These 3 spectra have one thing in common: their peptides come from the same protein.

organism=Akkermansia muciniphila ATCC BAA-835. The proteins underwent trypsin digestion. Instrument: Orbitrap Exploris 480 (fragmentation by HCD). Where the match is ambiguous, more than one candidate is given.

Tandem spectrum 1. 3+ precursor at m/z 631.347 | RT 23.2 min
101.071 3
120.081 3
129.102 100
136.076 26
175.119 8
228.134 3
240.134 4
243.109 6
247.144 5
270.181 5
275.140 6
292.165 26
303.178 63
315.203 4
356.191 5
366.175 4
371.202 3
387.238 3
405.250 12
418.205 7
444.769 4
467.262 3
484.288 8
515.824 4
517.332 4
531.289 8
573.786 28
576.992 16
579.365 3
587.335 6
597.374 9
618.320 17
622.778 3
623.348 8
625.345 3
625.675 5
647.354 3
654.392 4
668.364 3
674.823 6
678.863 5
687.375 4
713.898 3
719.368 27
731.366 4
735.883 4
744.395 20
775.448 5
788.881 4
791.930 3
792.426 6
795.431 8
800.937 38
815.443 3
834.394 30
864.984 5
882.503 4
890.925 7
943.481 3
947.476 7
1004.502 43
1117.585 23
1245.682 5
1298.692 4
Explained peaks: 175.119 (y1) | 303.178 (y2) | 418.205 (y3) | 531.289 (y4) | 618.320 (y5) | 719.368 (y6) | 834.394 (y7) | 947.476 (y8) | 1004.502 (y9) | 1117.585 (y10) | 1245.682 (y11) | 623.348 (y11²⁺) | 687.375 (y12²⁺) | 744.395 (y13²⁺) | 800.937 (y14²⁺) | 864.984 (y15²⁺) | 576.992 (y15³⁺) | 292.165 (b2) | 405.250 (b3) | 647.354 (b5) | 775.448 (b6) | 444.769 (b7²⁺) | 587.335 (b10²⁺) | 795.431 (b14²⁺) | 678.863 (y12-NH3²⁺) | 735.883 (y13-NH3²⁺) | 791.930 (y14-H2O²⁺) | 792.426 (y14-NH3²⁺) | 275.140 (b2-NH3) | 387.238 (b3-H2O) | 625.345 (p-H2O³⁺) | 625.675 (p-NH3³⁺) | 228.134 (int IN) | 243.109 (int NQ) | 356.191 (int INQ) | 371.202 (int NQK) | 484.288 (int KINQ) | 101.071 (Q immonium) | 136.076 (Y immonium)
ID: YKINQKLGLDTSLDQR
Certainty: firm

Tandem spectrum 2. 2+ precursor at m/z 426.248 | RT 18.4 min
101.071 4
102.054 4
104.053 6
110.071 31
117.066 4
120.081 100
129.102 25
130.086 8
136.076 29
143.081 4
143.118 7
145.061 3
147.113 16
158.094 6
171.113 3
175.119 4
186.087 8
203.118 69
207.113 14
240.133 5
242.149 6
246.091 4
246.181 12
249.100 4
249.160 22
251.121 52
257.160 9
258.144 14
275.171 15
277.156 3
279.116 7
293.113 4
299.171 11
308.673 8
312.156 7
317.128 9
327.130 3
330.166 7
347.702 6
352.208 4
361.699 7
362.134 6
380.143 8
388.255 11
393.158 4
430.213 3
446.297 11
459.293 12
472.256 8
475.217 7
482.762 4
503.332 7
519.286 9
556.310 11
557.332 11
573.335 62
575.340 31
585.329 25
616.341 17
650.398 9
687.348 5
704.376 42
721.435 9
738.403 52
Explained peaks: 147.113 (y1) | 246.181 (y2) | 446.297 (y4) | 575.340 (y5) | 738.403 (y6) | 277.156 (b2) | 129.102 (y1-H2O) | 130.086 (y1-NH3) | 557.332 (y5-H2O) | 475.217 (b4-H2O) | 249.160 (a2) | 312.156 (int ESI-H2O) | 330.166 (int ESI) | 362.134 (int YES-H2O) | 380.143 (int YES) | 102.054 (E immonium) | 136.076 (Y immonium)
ID: IYESIVK
Certainty: firm

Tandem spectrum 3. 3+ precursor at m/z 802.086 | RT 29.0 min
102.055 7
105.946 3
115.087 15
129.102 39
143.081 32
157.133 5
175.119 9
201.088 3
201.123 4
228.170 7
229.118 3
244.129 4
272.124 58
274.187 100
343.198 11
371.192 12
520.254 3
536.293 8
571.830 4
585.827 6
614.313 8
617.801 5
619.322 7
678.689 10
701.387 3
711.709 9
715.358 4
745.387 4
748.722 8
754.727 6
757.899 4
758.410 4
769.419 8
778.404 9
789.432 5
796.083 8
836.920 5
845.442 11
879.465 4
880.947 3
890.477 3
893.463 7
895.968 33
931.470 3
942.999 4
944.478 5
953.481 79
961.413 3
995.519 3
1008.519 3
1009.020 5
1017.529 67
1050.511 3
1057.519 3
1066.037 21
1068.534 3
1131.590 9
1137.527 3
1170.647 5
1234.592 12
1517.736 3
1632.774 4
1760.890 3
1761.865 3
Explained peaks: 175.119 (y1) | 274.187 (y2) | 520.254 (y4) | 619.322 (y5) | 789.432 (y7) | 890.477 (y8) | 1050.511 (y10) | 1137.527 (y11) | 1234.592 (y12) | 617.801 (y12²⁺) | 745.387 (y14²⁺) | 845.442 (y16²⁺) | 895.968 (y17²⁺) | 953.481 (y18²⁺) | 1017.529 (y19²⁺) | 711.709 (y20³⁺) | 1131.590 (y21²⁺) | 754.727 (y21³⁺) | 778.404 (y22³⁺) | 143.081 (b2) | 272.124 (b3) | 371.192 (b4) | 614.313 (b6) | 715.358 (b7) | 536.293 (b10²⁺) | 1170.647 (b11) | 585.827 (b11²⁺) | 836.920 (b17²⁺) | 893.463 (b18²⁺) | 942.999 (b19²⁺) | 1008.519 (b20²⁺) | 1066.037 (b21²⁺) | 944.478 (y18-H2O²⁺) | 1009.020 (y19-NH3²⁺) | 1057.519 (b21-NH3²⁺) | 115.087 (a2) | 244.129 (a3) | 343.198 (a4) | 796.083 (p-H2O³⁺) | 201.088 (int AE) | 201.123 (int SL) | 228.170 (int VK) | 229.118 (int EV) | 102.055 (E immonium)
ID: AAEVKDTSLRVPSGCTGIVMDVR
Certainty: firm

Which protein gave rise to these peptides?
DNA-directed RNA polymerase subunit beta (rpoB, B2UQY2).

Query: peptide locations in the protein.
YKINQKLGLDTSLDQR (335-350), AAEVKDTSLRVPSGCTGIVMDVR (858-880), IYESIVK (1233-1239).

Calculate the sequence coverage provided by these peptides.
Together they cover 46 out of 1312 residues (4%).